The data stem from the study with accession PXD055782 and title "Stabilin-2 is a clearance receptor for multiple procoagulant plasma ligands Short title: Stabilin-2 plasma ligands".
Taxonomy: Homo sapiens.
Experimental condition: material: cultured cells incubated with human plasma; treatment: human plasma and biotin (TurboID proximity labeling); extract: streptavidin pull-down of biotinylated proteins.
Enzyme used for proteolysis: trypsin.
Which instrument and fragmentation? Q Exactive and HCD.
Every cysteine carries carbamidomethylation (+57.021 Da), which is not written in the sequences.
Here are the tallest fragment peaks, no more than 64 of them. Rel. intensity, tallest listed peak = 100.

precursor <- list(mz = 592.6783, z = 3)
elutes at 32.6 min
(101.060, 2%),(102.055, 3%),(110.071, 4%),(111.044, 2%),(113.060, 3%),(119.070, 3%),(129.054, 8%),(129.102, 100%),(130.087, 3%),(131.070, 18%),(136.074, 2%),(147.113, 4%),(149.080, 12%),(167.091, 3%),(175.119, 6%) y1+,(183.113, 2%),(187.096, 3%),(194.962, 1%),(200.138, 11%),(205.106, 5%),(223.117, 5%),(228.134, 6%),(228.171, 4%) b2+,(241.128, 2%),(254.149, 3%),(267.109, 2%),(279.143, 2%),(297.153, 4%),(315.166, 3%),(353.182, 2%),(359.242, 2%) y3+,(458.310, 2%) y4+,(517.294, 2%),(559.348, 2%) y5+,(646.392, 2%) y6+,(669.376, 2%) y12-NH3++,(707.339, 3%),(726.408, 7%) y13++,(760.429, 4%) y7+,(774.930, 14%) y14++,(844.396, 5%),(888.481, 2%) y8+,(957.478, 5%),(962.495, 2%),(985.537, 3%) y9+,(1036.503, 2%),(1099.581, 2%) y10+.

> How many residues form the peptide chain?
16 residues long.

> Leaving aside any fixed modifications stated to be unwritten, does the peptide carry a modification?
The answer is no.

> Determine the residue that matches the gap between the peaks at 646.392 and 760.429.
The separation is 114.037, consistent with asparagine (N) at residue mass 114.043.

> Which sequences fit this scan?
VKPPVRNPQNSTVLAR 99%